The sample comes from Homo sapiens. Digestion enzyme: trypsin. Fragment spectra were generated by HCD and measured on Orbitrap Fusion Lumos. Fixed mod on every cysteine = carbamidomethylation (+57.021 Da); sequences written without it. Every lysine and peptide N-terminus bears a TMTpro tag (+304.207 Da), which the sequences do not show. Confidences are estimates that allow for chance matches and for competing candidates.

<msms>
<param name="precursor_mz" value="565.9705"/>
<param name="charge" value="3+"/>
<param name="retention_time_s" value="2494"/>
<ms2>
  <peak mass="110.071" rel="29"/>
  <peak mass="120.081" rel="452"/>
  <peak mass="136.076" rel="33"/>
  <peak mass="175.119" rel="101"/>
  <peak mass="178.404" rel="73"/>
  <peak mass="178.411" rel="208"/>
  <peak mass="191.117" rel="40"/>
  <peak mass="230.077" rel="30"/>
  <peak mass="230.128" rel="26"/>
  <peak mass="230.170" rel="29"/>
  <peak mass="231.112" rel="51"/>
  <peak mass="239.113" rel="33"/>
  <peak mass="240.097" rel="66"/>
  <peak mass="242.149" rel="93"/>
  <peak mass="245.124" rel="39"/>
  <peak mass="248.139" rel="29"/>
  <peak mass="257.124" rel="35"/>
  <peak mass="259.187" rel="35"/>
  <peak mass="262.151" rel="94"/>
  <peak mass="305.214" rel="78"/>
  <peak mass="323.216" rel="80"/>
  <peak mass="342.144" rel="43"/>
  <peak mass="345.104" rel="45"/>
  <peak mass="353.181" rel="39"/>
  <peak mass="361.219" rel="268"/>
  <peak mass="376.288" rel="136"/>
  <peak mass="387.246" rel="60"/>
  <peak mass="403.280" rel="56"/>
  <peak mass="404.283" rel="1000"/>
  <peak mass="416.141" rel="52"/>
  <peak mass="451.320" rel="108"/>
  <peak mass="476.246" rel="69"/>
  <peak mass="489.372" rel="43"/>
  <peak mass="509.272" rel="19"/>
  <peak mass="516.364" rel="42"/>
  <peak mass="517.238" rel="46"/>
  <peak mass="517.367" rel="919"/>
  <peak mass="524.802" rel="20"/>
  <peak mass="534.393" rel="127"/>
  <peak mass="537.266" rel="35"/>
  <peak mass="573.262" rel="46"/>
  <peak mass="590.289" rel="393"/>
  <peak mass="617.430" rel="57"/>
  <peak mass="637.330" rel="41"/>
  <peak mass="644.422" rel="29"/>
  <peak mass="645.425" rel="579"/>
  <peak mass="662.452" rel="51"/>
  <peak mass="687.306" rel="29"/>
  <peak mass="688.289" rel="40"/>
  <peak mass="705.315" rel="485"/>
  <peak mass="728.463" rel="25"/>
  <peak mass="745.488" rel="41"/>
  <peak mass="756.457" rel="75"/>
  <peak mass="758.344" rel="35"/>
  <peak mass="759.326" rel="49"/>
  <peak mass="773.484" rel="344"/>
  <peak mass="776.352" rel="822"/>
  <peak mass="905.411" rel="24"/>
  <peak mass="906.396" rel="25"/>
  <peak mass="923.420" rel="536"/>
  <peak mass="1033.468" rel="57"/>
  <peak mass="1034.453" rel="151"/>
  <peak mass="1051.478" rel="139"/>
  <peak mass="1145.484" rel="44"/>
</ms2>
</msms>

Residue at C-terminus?
Arginine (R)

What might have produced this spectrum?
VLQQFADNDVSR 99%

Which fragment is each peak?
y1 175.119, y2 262.151, y3 361.219, y4 476.246, y5 590.289, y6 705.315, y7 776.352, y8 923.420, y9 1051.478, b1 404.283, b2 517.367, b3 645.425, b4 773.484, y2-NH3 245.124, y5-NH3 573.262, y6-H2O 687.306, y6-NH3 688.289, y7-H2O 758.344, y7-NH3 759.326, y8-H2O 905.411, y8-NH3 906.396, y9-H2O 1033.468, y9-NH3 1034.453, y9-H2O^2 517.238, b4-NH3 756.457, a1 376.288, a2 489.372, a3 617.430, a4 745.488, internal-DN 230.077, internal-LQ 242.149, internal-QQ 257.124, internal-DND 345.104, internal-ADND 416.141, imm. F 120.081, whole tag 305.214

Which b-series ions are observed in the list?
b1, b2, b3 and b4.

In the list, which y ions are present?
y1, y2, y3, y4, y5, y6, y7, y8 and y9.